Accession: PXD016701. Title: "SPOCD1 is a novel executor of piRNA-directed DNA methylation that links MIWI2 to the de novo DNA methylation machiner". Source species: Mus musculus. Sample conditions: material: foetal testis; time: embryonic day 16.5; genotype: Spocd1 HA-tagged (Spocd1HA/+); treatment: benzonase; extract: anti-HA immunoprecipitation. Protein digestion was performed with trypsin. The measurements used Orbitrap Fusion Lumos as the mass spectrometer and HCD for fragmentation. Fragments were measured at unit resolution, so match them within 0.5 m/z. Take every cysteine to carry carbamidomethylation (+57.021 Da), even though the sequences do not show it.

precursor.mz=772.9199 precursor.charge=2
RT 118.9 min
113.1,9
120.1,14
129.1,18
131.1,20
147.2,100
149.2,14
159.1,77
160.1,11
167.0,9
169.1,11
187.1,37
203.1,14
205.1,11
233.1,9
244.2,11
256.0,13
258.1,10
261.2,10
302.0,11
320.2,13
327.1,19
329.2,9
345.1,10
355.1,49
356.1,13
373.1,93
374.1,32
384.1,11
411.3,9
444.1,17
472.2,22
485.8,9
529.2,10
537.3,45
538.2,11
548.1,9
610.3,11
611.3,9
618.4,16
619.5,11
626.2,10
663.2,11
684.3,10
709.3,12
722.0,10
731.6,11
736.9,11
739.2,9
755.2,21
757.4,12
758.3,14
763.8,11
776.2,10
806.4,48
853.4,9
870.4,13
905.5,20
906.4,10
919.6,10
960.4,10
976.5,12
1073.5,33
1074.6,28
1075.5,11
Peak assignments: 147.2 (y1), 618.4 (y6), 731.6 (y7), 905.5 (y9), 976.5 (y10), 1073.5 (y11), 537.3 (y11(2+)), 187.1 (b2), 373.1 (b3), 472.2 (b4), 129.1 (y1-H2O), 169.1 (b2-H2O), 355.1 (b3-H2O), 709.3 (b7-H2O), 763.8 (p-H2O(2+)), 356.1 (b3-H2O 13C), 374.1 (b3 13C), 906.4 (y9 13C), 1074.6 (y11 13C)
Suggested sequence: EGWVPASSLSTLLGK
Conf.: 0.99
Mods: none
Formula: C70H113N17O22
Mass error: +0.4 ppm
Intensity explained: 48%
Protein's organism: Mus musculus
Observed mass: 1543.825 Da
Order taken from the database: E1-G2, S10-G14